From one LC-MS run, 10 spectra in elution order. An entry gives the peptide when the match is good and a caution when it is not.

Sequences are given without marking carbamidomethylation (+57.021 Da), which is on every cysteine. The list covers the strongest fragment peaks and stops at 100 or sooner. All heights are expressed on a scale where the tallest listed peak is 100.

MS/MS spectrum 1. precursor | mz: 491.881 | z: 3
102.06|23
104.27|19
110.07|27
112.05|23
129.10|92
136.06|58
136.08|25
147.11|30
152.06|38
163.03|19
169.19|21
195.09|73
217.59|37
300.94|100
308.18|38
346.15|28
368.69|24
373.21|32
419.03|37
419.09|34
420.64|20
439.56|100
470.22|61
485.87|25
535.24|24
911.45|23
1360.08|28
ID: no peptide assigned

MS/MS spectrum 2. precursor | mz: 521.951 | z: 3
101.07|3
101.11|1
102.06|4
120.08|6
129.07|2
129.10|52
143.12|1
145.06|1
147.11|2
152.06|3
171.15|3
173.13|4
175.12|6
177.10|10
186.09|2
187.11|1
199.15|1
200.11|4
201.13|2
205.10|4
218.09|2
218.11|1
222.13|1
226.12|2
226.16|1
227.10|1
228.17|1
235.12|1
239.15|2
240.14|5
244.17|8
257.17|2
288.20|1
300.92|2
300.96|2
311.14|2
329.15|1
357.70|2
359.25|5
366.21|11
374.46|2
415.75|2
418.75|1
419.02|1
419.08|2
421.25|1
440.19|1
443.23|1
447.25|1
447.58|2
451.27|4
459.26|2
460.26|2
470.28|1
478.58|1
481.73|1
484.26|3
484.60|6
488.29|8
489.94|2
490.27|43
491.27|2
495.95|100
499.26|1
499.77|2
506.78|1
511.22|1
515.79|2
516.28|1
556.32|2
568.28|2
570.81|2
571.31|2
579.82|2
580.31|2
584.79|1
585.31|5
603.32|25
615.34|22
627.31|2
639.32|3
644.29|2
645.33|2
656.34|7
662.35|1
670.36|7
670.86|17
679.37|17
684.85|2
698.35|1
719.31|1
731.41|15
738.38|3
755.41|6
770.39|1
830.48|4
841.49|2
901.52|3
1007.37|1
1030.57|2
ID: unidentified

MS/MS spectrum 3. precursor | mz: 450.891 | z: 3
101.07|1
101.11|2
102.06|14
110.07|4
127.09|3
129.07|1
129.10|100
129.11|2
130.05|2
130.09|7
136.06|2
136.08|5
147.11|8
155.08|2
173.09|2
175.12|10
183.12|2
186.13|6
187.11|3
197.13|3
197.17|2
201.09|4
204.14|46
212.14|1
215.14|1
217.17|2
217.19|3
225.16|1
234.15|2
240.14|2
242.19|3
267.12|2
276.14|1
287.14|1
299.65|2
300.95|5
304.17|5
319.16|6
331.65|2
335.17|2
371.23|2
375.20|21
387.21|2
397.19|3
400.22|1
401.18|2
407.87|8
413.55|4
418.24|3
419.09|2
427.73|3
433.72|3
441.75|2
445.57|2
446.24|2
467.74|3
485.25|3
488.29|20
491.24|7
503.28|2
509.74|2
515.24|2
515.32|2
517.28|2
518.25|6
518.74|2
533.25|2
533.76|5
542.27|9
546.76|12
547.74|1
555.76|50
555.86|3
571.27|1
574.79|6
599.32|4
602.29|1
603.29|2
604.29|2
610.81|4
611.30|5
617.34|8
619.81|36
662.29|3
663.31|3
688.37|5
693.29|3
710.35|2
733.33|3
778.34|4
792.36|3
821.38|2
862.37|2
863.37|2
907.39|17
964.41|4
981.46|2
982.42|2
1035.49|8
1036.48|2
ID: no reliable match

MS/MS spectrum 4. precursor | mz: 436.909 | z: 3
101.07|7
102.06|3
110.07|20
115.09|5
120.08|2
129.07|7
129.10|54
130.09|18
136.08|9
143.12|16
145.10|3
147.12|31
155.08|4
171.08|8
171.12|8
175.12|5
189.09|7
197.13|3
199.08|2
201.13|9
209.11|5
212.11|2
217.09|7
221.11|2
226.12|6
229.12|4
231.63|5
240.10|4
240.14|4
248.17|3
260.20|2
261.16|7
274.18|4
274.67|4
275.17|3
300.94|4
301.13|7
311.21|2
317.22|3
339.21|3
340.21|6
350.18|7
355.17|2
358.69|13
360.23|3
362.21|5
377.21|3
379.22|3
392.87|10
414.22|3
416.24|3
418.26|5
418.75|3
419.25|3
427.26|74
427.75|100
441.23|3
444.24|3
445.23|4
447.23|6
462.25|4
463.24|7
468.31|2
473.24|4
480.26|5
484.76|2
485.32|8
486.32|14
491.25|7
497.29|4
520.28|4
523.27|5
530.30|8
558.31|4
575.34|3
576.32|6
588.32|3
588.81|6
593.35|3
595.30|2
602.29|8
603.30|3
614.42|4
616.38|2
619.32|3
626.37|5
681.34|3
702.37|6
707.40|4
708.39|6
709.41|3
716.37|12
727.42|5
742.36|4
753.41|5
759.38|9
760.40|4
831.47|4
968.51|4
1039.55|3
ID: QLHTLPQESQK (95%)
Identified fragments: 147.12: y1, 275.17: y2, 362.21: y3, 491.25: y4, 619.32: y5, 716.37: y6, 358.69: y6++, 379.22: b3, 480.26: b4, 593.35: b5, 129.10: y1-H2O, 130.09: y1-NH3, 473.24: y4-H2O, 602.29: y5-NH3, 350.18: y6-NH3++, 462.25: b4-H2O, 463.24: b4-NH3, 231.63: b4-H2O++, 575.34: b5-H2O, 576.32: b5-NH3, 101.07: a1, 339.21: internal-LPQ, 102.06: immonium E, 110.07: immonium H

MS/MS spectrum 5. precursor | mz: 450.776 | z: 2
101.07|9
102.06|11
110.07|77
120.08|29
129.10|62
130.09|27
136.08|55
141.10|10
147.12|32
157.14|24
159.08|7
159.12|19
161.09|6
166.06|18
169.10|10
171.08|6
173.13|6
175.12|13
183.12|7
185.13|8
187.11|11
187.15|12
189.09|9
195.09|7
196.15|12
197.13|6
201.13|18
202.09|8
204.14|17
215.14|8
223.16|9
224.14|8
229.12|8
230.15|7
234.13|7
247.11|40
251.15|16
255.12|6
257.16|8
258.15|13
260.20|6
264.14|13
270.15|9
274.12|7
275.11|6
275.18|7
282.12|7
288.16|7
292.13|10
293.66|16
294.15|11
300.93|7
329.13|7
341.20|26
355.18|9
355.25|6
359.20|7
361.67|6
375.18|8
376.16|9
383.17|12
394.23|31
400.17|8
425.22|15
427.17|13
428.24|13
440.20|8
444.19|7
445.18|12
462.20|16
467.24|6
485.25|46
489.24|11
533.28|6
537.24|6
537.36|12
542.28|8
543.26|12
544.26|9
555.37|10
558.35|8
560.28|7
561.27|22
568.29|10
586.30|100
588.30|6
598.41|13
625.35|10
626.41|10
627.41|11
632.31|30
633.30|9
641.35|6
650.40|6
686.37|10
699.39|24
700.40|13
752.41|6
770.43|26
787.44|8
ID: IHQYVLK (70%); or another sequence or form (30%)
Identified fragments: 147.12: y1, 260.20: y2, 650.40: y5, 394.23: y6++, 251.15: b2, 542.28: b4, 641.35: b5, 129.10: y1-H2O, 130.09: y1-NH3, 770.43: y6-NH3, 223.16: a2, 101.07: immonium Q, 110.07: immonium H, 136.08: immonium Y
Another precursor seems to contribute: QYTSVAITGSHGK (3+, m/z 450.24): 204.14: y2, 292.13: b2, 341.20: y3, 485.25: y5, 586.30: y6, 699.39: y7

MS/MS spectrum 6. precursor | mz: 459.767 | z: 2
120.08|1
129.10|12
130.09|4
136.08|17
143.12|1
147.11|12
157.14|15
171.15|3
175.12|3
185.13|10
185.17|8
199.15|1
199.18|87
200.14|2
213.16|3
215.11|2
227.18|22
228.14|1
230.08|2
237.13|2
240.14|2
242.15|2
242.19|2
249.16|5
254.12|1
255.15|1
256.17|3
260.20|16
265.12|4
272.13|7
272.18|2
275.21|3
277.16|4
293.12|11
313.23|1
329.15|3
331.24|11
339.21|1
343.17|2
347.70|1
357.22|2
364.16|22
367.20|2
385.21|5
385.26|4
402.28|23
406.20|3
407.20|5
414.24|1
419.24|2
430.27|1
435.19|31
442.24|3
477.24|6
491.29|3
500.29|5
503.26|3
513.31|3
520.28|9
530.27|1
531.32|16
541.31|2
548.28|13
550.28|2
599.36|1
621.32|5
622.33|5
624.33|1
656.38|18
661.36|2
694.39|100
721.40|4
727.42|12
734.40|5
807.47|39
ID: ALLANNFR (40%); or another sequence or form (60%)
Identified fragments: 175.12: y1, 550.28: y4, 621.32: y5, 734.40: y6, 185.13: b2, 157.14: a2, 120.08: immonium F
Another precursor seems to contribute: IVVDNIVMSEKK (3+, m/z 458.93): 147.11: y1, 213.16: b2, 275.21: y2, 491.29: y4, 541.31: b5, 622.33: y5, 721.40: y6

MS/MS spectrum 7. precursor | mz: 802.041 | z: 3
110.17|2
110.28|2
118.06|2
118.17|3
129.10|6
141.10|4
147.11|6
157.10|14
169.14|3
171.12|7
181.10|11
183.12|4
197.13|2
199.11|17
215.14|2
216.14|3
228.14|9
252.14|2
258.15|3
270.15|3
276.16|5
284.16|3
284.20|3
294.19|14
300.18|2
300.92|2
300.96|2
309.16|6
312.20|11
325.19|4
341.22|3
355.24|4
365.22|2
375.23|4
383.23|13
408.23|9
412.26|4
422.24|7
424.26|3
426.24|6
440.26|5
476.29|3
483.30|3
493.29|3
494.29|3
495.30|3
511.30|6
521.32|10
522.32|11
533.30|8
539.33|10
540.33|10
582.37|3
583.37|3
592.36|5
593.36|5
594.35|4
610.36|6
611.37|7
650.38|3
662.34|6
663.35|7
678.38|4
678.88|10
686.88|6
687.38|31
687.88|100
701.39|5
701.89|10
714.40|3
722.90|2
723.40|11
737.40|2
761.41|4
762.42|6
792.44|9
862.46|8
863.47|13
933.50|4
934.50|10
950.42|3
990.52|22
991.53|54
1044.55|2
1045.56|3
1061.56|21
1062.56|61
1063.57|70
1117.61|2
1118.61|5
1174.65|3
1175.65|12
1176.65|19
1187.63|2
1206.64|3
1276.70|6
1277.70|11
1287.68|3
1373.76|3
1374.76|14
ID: unidentified

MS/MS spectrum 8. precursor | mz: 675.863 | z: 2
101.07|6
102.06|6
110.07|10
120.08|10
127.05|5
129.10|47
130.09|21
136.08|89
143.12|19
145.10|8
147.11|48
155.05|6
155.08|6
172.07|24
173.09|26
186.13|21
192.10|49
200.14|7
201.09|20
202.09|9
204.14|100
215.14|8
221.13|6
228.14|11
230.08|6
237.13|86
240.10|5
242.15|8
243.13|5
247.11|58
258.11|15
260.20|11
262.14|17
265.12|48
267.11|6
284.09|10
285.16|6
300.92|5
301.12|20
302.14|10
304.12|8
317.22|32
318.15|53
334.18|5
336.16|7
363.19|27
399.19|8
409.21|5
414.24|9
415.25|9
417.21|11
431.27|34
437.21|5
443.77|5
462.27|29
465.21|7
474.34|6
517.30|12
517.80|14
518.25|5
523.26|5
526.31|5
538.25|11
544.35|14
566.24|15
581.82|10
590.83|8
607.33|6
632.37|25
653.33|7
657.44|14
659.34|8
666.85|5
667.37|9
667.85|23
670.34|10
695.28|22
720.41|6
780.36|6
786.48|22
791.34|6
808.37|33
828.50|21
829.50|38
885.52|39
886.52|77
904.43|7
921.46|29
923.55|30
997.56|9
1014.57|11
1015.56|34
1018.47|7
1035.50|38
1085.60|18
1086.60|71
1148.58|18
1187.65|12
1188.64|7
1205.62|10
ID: no confident match

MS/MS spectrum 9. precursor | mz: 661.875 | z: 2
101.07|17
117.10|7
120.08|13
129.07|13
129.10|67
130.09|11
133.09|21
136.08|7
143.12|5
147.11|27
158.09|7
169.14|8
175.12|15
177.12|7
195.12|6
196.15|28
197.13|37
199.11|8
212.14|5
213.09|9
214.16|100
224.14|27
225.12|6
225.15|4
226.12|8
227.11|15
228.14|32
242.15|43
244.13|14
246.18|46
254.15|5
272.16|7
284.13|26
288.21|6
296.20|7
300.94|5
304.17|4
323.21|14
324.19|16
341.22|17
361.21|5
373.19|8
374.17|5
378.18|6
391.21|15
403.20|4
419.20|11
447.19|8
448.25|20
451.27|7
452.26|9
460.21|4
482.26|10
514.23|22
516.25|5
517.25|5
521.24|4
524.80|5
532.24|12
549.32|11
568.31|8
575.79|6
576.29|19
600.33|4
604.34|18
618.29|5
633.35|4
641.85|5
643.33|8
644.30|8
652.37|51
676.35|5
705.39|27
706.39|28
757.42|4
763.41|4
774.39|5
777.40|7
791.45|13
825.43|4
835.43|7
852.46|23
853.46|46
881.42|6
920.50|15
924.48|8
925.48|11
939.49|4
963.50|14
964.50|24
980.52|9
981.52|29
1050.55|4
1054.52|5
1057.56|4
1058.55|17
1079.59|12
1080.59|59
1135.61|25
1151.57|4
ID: unassigned

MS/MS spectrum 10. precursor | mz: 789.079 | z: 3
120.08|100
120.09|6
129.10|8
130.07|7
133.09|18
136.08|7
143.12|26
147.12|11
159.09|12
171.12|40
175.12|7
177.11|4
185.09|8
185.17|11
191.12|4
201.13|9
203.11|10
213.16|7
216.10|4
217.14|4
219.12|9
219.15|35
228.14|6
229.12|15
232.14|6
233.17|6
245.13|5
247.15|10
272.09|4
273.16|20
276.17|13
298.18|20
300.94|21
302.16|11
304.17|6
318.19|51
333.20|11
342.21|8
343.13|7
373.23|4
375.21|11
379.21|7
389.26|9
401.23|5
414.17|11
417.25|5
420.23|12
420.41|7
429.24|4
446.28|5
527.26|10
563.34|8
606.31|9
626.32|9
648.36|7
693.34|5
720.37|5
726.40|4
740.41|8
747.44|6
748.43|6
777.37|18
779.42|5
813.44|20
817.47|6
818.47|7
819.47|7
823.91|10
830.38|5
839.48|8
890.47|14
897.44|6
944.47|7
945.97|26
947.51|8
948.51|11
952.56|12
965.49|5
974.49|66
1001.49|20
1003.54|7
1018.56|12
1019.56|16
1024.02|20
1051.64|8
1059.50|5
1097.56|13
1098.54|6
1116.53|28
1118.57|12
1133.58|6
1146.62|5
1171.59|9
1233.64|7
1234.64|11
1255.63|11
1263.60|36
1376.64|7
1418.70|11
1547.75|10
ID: no confident match

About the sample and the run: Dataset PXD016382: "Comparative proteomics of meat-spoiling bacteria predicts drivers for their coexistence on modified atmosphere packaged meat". Conditions of this sample: material: bacterial cells; medium: meat simulation medium; time: exponential growth phase. The peptides come from proteins digested with trypsin. The measurements used Q Exactive HF-X as the mass spectrometer and HCD for fragmentation.